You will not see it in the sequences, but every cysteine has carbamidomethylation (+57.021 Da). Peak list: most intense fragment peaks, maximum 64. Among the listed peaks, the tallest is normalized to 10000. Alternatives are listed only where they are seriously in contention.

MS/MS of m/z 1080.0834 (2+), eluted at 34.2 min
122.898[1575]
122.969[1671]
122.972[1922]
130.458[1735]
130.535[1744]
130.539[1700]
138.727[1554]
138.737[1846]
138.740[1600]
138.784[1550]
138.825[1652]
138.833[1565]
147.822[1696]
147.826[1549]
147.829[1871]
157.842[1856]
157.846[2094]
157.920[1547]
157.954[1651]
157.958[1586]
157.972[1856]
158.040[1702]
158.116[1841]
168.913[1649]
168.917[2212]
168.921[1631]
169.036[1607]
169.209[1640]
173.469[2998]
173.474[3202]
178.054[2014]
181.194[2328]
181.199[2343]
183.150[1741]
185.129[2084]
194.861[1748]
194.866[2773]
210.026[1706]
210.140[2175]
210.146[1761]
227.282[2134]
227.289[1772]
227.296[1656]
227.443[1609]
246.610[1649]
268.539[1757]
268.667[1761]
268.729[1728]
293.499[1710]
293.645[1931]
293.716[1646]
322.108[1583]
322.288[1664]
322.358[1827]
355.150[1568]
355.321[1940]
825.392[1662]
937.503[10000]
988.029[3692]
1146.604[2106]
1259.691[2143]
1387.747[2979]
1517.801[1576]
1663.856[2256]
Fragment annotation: y9+ 1146.604; y10+ +L 1259.691; y12+ +GA 1387.747; y14+ +FE 1663.856; y16++ +PI 937.503; y17++ +T 988.029; b2+ +AI 185.129
Candidate: AITPIFEGALEEEIRETLK
ID confidence: 0.90
Mods: none
Calculated mass: 2158.1522 Da
Cleavages seen: 6 of 18
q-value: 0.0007
Source protein: DNA-directed RNA polymerase subunit beta (rpoB, Q1Q128)
Species: Kuenenia stuttgartiensis
Neutral mass: 2158.152 Da

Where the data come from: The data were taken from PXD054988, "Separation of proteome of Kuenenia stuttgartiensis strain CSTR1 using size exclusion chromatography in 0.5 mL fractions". The sample was taken from Candidatus Kuenenia stuttgartensis. The sample: run type: fraction series; strain: CSTR1; material: cell extract; extract: size exclusion fraction F4 (0.5 mL); fraction: F4. Proteins were digested with trypsin. MS instrument: Orbitrap Fusion | fragmentation: HCD.